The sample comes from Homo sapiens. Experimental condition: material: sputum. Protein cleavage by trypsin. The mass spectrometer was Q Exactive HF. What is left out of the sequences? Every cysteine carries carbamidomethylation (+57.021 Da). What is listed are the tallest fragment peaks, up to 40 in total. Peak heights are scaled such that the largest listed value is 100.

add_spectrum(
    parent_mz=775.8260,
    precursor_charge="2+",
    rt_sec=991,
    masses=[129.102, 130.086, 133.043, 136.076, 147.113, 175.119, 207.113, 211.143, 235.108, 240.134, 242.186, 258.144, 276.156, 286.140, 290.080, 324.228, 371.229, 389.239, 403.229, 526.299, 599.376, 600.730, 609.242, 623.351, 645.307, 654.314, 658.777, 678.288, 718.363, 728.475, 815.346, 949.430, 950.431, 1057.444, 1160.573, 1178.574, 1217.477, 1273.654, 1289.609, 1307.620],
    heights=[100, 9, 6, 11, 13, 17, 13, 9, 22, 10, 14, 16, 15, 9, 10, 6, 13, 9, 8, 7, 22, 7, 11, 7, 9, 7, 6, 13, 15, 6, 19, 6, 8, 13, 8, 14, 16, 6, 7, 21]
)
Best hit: YAVCNQHCDIDR
Estimated probability: 99%
Other candidates: none in contention
Chemical formula: C62H95N21O22S2
Theoretical neutral mass: 1549.6402 Da
Error: -1.8 ppm
Share of listed intensity explained: 30%
Species: Homo sapiens
Precursor neutral mass: 1549.637 Da
Peptide ends: one end was not made by the enzyme
Stretches of unproven order: Y1-A2, N5-Q6, C8-D9, I10-D11
Fragment matches:
y1	175.119
y3	403.229
y5	678.288
y6	815.346
y8	1057.444
y9	1217.477
y9^2+	609.242
y10^2+	658.777
b2	235.108
y9-NH3^2+	600.730
a2	207.113
imm C(cam)	133.043
imm Y	136.076